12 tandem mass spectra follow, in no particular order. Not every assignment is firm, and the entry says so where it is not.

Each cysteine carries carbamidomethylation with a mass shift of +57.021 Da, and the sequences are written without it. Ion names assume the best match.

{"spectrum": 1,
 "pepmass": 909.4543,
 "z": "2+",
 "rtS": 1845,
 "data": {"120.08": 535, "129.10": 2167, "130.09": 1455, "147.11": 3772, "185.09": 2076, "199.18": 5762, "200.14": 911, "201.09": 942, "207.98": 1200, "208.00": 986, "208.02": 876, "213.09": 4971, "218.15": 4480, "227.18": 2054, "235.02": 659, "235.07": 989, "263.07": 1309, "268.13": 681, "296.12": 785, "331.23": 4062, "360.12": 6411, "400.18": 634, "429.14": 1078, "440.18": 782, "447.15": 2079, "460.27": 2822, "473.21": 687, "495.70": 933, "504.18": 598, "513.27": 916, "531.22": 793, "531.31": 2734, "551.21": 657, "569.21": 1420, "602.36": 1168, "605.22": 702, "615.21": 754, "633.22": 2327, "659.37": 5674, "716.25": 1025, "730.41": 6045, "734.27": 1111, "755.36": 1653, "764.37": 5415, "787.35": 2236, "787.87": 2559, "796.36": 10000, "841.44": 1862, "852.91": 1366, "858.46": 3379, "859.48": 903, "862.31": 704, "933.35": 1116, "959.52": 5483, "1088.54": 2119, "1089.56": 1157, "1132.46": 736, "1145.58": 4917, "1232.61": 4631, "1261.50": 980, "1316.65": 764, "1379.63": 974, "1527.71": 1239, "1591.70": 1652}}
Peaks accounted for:
129.10: y1-18
130.09: y1-17
147.11: y1
185.09: int PD-28
199.18: a2
200.14: y2-18
201.09: int AE
213.09: int PD
218.15: y2
227.18: b2
235.07: int M(+15.99)S
263.07: int DM(+15.99)
331.23: y3
360.12: int PDM(+15.99)
447.15: int PDM(+15.99)S
460.27: y4
473.21: int LPDM(+15.99)
504.18: int PDM(+15.99)SG
531.31: y5
602.36: y6
633.22: int PDM(+15.99)SGE
659.37: y7
730.41: y8
764.37: y16-64^2
787.35: y16-18^2
796.36: y16^2
841.44: y9-17
852.91: y17^2
858.46: y9
959.52: y10
1088.54: y11
1145.58: y12
1232.61: y13
1379.63: y14
1591.70: y16
Leading candidate: ILPDM(+15.99)SGETQAGAAELAK [98%]
Termini: one end was not made by the enzyme

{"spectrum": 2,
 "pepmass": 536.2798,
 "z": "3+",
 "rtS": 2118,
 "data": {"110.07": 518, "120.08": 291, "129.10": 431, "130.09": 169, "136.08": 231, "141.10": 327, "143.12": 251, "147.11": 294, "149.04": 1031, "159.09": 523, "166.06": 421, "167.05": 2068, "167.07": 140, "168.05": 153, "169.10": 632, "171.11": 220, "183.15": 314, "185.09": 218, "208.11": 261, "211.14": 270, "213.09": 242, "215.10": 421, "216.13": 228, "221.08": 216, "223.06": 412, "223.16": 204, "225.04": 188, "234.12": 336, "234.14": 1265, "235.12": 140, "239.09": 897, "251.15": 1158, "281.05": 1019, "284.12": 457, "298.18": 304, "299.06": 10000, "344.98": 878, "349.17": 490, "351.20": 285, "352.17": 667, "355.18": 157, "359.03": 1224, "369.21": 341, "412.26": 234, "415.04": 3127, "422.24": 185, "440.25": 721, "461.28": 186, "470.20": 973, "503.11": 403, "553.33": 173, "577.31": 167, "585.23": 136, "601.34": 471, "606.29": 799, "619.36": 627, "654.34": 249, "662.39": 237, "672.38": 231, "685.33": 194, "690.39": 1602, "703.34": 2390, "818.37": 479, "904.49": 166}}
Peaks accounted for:
110.07: imm(H)
129.10: y1-18
130.09: y1-17
147.11: y1
159.09: imm(W)
216.13: y2-18
223.16: a2
234.14: y2
251.15: b2
284.12: int DPA
298.18: int PLS
349.17: y3
352.17: y6^2
355.18: int PAW
369.21: int PLSA
440.25: int PLSAA
461.28: b4
470.20: int DPAW
601.34: b6-18
606.29: y5
619.36: b6
662.39: a7
672.38: b7-18
685.33: y6-18
690.39: b7
703.34: y6
818.37: y7
904.49: b9
Leading candidate: IHPLSAAVDPAWDSK [99%]
Termini: one end was not made by the enzyme

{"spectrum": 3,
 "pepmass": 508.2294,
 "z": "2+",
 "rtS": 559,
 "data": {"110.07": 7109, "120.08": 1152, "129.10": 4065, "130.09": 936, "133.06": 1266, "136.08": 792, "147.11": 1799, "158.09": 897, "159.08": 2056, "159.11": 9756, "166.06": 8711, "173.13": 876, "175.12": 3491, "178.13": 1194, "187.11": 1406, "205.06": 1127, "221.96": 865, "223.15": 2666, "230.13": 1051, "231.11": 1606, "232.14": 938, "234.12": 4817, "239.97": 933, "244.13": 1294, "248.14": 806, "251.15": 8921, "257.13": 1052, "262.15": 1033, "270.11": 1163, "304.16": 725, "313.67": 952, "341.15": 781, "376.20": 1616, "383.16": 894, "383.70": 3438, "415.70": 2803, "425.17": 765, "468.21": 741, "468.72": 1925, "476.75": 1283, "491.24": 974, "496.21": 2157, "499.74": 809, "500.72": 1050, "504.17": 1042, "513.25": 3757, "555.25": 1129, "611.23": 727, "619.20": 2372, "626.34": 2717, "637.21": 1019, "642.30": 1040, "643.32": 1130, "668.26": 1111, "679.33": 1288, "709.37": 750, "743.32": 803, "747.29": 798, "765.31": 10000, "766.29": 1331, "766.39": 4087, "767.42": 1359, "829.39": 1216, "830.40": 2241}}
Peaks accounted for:
110.07: imm(H)
129.10: y1-18
130.09: y1-17
147.11: y1
223.15: a2
244.13: y2-18
251.15: b2
270.11: int PGD
341.15: int PGDA
383.16: y7^2
425.17: y3
496.21: y4
504.17: int PGDAM(+31.99)
611.23: y5
619.20: int PGDAM(+31.99)D
668.26: y6
747.29: y7-18
765.31: y7
Leading candidate: IHPGDAM(+31.99)DK [90%]

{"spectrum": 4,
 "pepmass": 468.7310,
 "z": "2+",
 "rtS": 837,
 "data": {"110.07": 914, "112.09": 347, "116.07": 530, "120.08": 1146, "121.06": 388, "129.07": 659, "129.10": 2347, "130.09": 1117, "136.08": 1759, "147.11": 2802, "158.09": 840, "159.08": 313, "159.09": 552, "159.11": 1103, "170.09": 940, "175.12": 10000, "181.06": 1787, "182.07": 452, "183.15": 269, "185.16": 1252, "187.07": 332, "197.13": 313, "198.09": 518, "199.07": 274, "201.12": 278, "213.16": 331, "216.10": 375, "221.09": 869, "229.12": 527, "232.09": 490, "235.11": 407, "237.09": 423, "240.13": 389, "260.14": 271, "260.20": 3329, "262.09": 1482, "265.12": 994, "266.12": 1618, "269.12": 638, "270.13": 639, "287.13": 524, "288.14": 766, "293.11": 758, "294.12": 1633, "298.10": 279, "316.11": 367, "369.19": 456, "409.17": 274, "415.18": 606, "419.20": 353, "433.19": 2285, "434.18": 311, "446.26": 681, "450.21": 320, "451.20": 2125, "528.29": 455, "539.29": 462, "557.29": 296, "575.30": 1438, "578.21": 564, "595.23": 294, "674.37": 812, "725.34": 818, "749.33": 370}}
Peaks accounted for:
129.10: y1-18
130.09: y1-17
147.11: y1
198.09: b2-64
260.20: y2
262.09: b2
446.26: y4
557.29: y5-18
575.30: y5
674.37: y6
725.34: b7-64
Leading candidate: NM(+15.99)VEADIK as its M+1 isotope [99%]

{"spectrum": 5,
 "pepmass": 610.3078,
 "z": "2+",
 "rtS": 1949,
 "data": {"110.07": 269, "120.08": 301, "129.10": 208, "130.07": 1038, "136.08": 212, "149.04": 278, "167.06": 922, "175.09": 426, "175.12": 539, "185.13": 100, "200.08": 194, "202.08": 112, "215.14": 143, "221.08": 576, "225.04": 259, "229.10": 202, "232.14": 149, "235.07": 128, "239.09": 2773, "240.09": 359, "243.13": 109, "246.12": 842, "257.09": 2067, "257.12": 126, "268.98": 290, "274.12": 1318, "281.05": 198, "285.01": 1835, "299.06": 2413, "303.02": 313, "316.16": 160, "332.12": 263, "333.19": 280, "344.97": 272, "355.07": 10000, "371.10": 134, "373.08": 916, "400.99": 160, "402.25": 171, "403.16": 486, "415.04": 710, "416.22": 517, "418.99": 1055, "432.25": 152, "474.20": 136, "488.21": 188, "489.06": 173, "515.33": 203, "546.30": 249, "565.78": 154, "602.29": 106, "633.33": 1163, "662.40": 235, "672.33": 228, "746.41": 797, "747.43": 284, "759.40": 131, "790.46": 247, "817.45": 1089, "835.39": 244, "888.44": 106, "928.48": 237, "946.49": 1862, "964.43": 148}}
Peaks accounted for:
175.12: y1
232.14: y2
246.12: a2
274.12: b2
316.16: y3-17
333.19: y3
403.16: b3
432.25: y4
474.20: b4
546.30: y5
565.78: y10-18^2
633.33: y6
746.41: y7
817.45: y8
928.48: y9-18
946.49: y9
Leading candidate: AW(+15.99)EALSNVTGR [75%]

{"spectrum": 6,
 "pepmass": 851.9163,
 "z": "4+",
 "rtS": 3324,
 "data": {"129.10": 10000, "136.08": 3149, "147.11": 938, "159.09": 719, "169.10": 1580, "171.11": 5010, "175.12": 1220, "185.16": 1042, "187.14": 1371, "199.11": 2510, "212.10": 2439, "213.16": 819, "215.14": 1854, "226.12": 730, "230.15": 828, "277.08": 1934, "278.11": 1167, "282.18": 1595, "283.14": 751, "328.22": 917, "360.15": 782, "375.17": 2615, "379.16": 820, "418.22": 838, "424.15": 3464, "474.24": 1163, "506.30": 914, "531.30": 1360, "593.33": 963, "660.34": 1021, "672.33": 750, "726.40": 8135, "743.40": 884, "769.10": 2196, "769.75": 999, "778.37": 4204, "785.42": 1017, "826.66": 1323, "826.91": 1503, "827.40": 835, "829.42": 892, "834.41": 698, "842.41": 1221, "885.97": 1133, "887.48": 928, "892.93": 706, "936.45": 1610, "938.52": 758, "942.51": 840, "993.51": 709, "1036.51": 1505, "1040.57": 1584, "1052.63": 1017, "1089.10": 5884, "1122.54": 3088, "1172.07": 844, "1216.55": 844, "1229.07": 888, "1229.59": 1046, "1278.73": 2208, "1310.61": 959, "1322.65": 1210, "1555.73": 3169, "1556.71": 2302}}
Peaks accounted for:
136.08: imm(Y)
159.09: imm(W)
171.11: a2
175.12: y1
199.11: b2
375.17: int PNY
418.22: y3
531.30: y4
660.34: y5
672.33: b6
778.37: y12^2
785.42: b7
826.66: y28^4
826.91: y28^4 iso1
842.41: y13^2
892.93: y14^2
936.45: y15^2
1036.51: y17^2
1122.54: y19^2
1172.07: y20^2
1216.55: y9
1229.07: y21^2
1310.61: y22^2
1555.73: y12
Leading candidate: TPPNYVLYNVGDSLSTKPELSW(+31.99)NHELGWR [45%]; else TPPNYVLYNVGDSISTKPELSW(+31.99)NHELGWR [45%]
These differ only by I and L, which have the same mass.

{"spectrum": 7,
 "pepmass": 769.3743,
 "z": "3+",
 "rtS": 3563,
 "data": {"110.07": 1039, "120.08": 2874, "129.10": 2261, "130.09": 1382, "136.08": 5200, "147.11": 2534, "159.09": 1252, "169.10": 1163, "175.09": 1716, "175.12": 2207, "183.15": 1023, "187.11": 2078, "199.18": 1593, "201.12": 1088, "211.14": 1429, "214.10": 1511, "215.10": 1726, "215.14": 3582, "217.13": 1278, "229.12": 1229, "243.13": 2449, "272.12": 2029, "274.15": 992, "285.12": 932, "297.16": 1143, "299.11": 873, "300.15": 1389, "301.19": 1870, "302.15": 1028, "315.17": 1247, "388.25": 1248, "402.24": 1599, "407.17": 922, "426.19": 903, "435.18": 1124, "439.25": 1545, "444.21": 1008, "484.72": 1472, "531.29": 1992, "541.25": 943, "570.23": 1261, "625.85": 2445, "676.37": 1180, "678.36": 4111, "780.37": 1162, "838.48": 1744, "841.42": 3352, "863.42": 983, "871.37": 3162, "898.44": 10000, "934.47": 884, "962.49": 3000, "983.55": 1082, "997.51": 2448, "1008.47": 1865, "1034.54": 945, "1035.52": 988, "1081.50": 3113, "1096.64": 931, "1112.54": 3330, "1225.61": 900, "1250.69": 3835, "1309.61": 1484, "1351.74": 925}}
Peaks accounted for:
110.07: imm(H)
120.08: imm(F)
136.08: imm(Y)
159.09: imm(W)
175.12: y1
183.15: int PL-28
187.11: int DV-28
201.12: int ID-28
211.14: int PL
215.10: int DV
215.14: int EL-28
229.12: int ID
243.13: int EL
272.12: int DVG
274.15: a2
302.15: b2
402.24: y3
407.17: int PHGD
435.18: int DVGY
439.25: int PLID
484.72: b8^2
531.29: y4
541.25: b9^2
570.23: int PHGDY
678.36: y5
841.42: y6
871.37: b7
898.44: y7
997.51: y8
1081.50: b9
1112.54: y9
1225.61: y10
1309.61: b11
Leading candidate: VW(+15.99)PHGDYPLIDVGYFELNR [40%]

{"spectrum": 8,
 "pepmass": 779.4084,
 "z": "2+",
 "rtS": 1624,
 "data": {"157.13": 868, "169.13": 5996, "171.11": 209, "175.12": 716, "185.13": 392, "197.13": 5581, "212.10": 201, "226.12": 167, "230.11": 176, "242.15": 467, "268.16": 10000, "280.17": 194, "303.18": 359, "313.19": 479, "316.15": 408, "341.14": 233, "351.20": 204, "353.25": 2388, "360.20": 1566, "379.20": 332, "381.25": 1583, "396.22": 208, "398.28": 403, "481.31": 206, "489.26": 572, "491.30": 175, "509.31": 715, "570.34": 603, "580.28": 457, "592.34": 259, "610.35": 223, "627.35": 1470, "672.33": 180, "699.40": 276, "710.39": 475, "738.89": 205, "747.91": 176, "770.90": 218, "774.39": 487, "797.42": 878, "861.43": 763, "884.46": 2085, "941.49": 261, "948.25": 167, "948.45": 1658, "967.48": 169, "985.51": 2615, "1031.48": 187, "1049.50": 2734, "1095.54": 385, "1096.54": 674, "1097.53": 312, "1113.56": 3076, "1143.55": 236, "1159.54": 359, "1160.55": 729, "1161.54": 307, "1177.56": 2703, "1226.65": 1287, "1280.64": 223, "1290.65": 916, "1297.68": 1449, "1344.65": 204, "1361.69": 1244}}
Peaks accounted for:
157.13: int AI-28
169.13: a2
171.11: int VA
175.12: y1
185.13: int AI
197.13: b2
212.10: int QT-18
230.11: int QT
242.15: int IQ
268.16: b3
303.18: y3
313.19: int AIQ
353.25: a4
360.20: y4
381.25: b4
396.22: int PIGGA
481.31: a5
491.30: b5-18
509.31: b5
570.34: y6
580.28: y12-18^2
592.34: b6-18
627.35: y7
672.33: y14-18^2
710.39: y8-64
774.39: y8
797.42: y9-64
861.43: y9
884.46: y10-64
948.45: y10
985.51: y11-64
1031.48: y11-18
1049.50: y11
1113.56: y12-64
1159.54: y12-18
1177.56: y12
1226.65: y13-64
1290.65: y13
1297.68: y14-64
1344.65: y14-17
1361.69: y14
Leading candidate: PVAIQTSSM(+15.99)GPIGGAR [99%]

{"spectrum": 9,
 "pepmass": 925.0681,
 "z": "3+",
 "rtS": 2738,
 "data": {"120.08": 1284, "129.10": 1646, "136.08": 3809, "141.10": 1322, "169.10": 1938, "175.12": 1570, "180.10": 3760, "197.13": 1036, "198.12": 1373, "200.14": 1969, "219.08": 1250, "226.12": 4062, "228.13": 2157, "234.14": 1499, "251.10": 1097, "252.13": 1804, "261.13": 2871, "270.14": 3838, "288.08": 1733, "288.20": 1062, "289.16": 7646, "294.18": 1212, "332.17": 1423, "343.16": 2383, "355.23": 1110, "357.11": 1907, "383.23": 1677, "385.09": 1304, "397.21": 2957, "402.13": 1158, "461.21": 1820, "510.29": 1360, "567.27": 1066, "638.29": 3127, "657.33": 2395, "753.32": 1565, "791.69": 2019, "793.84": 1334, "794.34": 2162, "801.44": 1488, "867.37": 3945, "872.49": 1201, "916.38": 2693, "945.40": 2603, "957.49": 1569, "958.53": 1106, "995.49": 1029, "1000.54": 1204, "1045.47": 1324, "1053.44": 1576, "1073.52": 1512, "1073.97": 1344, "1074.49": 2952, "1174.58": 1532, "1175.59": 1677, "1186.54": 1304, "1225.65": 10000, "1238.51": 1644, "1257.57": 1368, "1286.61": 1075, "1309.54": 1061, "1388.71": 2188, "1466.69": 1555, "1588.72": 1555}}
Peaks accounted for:
120.08: imm(F)
136.08: imm(Y)
175.12: y1
288.08: b3
289.16: y2
385.09: b4-17
402.13: b4
638.29: y5
753.32: y6
793.84: y14^2
867.37: y15^2
916.38: y7
945.40: y17^2
1045.47: y19^2
1053.44: y8
1073.97: y20^2
1186.54: y22^2
1238.51: y10
1309.54: y11
Leading candidate: N(+0.98)GDNPQGSLGVFGGYAGQHYDYADNR [90%]

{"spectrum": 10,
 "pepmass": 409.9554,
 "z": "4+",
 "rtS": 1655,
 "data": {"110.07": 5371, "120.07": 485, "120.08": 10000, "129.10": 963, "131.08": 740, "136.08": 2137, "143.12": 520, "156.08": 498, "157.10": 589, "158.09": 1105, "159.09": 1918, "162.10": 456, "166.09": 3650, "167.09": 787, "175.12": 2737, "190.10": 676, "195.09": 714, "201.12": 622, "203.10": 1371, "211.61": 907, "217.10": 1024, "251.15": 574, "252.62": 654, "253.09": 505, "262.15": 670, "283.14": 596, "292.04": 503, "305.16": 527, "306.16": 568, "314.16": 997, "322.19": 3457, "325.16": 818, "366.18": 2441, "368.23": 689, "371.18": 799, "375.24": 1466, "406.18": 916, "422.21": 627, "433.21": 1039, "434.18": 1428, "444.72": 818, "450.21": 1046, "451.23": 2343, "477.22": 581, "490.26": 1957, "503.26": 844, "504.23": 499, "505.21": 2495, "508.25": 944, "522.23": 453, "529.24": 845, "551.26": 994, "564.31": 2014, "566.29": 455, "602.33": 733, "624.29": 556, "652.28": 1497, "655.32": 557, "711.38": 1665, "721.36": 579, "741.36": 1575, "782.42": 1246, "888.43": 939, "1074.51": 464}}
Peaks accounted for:
110.07: imm(H)
120.08: imm(F)
157.10: a2
158.09: y1-17
159.09: imm(W)
167.09: int GH-28
175.12: y1
195.09: int GH
201.12: int IS
251.15: int HI
253.09: int HD
262.15: y2
305.16: y5-18^2
314.16: y5^2
366.18: int HDI
371.18: y7^2
375.24: y3
422.21: a5
444.72: y8^2
450.21: b5
490.26: y4
529.24: y9-17^2
741.36: y7
888.43: y8
1074.51: y9
Leading candidate: PSAGHIWFGGHDISR [99%]

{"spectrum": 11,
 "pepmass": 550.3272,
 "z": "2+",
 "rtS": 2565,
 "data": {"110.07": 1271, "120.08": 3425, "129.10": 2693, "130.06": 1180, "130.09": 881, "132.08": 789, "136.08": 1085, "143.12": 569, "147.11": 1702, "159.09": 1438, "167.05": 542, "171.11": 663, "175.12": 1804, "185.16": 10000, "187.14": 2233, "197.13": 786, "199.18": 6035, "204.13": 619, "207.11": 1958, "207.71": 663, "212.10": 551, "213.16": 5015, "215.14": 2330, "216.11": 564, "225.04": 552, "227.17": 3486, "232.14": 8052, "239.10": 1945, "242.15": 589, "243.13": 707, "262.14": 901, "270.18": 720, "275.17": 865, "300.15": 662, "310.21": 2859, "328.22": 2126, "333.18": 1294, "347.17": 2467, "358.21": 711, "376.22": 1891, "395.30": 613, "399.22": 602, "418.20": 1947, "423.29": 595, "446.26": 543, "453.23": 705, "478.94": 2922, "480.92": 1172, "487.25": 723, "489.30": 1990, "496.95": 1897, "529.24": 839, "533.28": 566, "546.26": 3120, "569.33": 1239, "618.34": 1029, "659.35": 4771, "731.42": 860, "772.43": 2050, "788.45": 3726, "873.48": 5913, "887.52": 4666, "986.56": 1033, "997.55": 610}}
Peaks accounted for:
175.12: y1
199.18: a2
227.17: b2
232.14: y2
310.21: b3-18
328.22: b3
347.17: y3
418.20: y4
423.29: b4-18
529.24: y5-17
546.26: y5
659.35: y6
772.43: y7
873.48: y8
986.56: y9
Leading candidate: ILTLLQAN(+0.98)GR [99%]

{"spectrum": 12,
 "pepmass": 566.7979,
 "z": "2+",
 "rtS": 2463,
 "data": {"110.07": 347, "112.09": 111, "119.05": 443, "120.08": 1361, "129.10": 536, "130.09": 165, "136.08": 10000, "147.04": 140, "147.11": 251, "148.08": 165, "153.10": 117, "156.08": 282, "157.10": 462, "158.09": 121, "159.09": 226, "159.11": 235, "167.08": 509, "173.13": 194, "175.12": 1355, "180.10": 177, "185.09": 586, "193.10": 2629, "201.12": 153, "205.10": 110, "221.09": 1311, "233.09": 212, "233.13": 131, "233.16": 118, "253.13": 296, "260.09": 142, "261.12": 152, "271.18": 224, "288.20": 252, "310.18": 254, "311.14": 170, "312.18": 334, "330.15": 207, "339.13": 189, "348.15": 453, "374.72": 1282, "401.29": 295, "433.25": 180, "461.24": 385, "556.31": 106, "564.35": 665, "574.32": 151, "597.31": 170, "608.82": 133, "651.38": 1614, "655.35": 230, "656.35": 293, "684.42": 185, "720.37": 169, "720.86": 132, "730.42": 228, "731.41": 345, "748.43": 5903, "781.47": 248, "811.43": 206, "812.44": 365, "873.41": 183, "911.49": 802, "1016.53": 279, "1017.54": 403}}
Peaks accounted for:
112.09: imm(R-17)
136.08: imm(Y)
157.10: int PS-28
158.09: y1-17
167.08: int PS-18
175.12: y1
185.09: int PS
193.10: a2
221.09: b2
233.13: int YP-28
261.12: int YP
271.18: y2-17
288.20: y2
330.15: int YPS-18
348.15: int YPS
374.72: y6^2
401.29: y3
461.24: int PSYL
564.35: y4
574.32: int PSYLL
651.38: y5
730.42: y6-18
731.41: y6-17
748.43: y6
911.49: y7
Leading candidate: GYYPSYLLR as its M+1 isotope [99%]

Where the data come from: Digestion protease: trypsin. Fragmentation was carried out by HCD, with Q Exactive as the instrument.